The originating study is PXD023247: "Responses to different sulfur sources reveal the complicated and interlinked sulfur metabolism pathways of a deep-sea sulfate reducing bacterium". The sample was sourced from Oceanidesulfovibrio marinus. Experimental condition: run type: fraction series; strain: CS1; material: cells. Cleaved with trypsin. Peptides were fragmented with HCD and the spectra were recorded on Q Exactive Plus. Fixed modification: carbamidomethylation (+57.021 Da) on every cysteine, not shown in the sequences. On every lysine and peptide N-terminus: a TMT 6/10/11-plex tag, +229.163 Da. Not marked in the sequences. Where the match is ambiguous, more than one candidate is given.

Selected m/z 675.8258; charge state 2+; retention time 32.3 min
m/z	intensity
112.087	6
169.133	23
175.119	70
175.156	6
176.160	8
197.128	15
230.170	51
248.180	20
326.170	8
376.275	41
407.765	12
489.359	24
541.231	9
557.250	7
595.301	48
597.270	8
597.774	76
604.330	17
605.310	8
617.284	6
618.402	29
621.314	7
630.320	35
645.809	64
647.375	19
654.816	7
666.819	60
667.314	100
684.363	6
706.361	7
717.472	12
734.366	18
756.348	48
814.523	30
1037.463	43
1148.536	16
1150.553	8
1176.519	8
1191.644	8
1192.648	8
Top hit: not identified
Precursor neutral mass: 1349.637 Da